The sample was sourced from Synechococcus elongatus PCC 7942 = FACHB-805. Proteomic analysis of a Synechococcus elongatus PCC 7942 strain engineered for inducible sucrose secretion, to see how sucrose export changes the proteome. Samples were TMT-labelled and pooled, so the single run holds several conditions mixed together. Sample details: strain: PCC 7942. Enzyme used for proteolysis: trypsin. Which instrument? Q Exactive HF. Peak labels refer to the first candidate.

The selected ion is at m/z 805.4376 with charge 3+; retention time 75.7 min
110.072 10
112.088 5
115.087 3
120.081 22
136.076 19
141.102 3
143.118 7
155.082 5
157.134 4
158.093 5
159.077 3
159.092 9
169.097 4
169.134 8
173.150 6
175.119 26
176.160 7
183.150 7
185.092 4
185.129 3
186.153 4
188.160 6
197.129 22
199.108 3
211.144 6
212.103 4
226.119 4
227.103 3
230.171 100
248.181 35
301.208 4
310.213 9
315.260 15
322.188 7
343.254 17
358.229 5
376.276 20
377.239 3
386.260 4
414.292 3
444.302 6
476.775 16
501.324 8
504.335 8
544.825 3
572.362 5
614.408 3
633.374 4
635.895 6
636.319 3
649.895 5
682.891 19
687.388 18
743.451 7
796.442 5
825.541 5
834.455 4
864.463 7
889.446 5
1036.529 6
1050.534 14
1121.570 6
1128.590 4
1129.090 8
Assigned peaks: 376.276 (y1+), 504.335 (y2+), 633.374 (y3+), 796.442 (y4+), 476.775 (y5++), 682.891 (y9++), 864.463 (y12++), 1036.529 (y16++), 343.254 (b1+), 444.302 (b2+), 501.324 (b3+), 572.362 (b4+), 687.388 (b5+), 834.455 (b6+), 1050.534 (b8+), 1121.570 (b9+), 315.260 (a1+), 112.088 (imm(R-NH3)), 120.081 (imm(F)), 136.076 (imm(Y)), 230.171 (whole tag)
Candidates, best first:
1. [TMT6plex]-ITGADFTDAIIDRYEQK[TMT6plex], 99%
Mods: a TMT 6/10/11-plex tag on the N-terminus and a TMT 6/10/11-plex tag on K17
Molecular formula: C102[13C]8H174N24[15N]2O34
Error: +0.6 ppm
Intensity explained: 53%
Backbone bonds with an ion: 13 of 16
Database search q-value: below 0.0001
Precursor neutral mass: 2413.291 Da